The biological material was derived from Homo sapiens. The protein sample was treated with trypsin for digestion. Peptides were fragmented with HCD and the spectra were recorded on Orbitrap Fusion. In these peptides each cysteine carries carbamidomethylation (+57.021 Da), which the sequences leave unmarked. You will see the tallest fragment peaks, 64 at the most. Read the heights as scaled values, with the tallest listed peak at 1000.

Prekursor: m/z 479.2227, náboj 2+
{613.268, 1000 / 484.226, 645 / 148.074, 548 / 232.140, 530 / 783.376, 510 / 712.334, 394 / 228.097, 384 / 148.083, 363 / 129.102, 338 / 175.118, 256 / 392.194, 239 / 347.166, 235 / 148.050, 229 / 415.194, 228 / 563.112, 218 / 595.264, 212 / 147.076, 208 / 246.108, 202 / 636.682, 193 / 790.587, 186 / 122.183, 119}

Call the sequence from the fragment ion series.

A precursor at m/z 479.2227 with charge 2+ means a neutral mass of 956.431 Da.

y series, reading in from the C-terminus, initial value water plus a proton (19.018):
y1 175.118: +156.100 = R
y2 232.140: +57.022 = G
y3 347.166: +115.026 = D
y4 484.226: +137.060 = H
y5 613.268: +129.042 = E
y6 712.334: +99.066 = V
y7 783.376: +71.042 = A
Going from the last y ion to the whole peptide (MH+): 174.06 = maybe S + S

What the steps support is (174.06 Da)AVEHDGR; they leave the rest open.

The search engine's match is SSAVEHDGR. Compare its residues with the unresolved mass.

174.06: SS, 174.064 by calculation
Whole peptide: calculated 956.431 Da, measured 956.431.

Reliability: 99%
Marked peaks: 147.08 a2, 175.12 y1, 228.10 b3-H2O, 232.14 y2, 246.11 b3, 347.17 y3, 392.19 y7^2+, 484.23 y4, 595.26 y5-H2O, 613.27 y5, 712.33 y6, 783.38 y7